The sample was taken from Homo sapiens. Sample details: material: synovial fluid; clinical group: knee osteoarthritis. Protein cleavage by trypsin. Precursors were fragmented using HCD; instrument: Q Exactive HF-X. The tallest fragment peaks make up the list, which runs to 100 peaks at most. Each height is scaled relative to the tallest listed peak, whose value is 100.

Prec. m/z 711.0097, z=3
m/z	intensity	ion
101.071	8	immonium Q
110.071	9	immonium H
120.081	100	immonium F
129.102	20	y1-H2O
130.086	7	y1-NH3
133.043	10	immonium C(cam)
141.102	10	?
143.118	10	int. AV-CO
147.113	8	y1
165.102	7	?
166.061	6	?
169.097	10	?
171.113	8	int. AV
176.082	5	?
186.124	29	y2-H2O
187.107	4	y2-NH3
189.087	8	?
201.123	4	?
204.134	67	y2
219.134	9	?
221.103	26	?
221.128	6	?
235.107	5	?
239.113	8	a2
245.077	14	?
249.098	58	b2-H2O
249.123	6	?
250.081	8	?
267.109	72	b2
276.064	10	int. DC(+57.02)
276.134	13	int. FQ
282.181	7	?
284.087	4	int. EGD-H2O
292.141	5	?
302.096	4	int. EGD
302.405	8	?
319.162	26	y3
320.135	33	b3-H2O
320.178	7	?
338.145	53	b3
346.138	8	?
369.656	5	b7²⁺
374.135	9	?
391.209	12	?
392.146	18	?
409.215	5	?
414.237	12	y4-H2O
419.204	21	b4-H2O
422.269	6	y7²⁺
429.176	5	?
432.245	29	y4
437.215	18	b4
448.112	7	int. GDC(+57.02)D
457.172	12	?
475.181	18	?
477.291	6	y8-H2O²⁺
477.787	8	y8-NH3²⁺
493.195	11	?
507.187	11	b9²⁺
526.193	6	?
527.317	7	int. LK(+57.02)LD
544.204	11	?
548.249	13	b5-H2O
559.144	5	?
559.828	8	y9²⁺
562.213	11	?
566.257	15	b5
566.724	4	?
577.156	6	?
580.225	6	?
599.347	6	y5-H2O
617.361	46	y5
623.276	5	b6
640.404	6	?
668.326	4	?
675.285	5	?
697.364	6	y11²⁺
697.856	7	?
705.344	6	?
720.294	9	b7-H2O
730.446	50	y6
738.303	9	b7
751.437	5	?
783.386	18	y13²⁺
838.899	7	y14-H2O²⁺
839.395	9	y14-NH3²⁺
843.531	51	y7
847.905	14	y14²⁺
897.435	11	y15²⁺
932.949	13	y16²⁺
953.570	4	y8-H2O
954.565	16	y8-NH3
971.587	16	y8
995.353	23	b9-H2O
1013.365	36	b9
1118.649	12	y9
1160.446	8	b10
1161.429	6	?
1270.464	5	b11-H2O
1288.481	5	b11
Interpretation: EHAVEGDC(+57.02)DFQLLK(+57.02)LDGK
Estimated probability: 0.90
Mods: carbamidomethylation on C8 and carbamidomethylation on K14
Chemical formula: C91H143N25O32S
Calculated monoisotopic mass: 2130.0052 Da
Precursor error: +1.0 ppm
Matched intensity: 77%
Bonds covered: 15 of 17
From protein: Alpha-2-HS-glycoprotein (AHSG, P02765)
Position in protein: 107-124
Species: Homo sapiens
Neutral mass: 2130.007 Da
Order taken from the database: E1-H2, C8-D9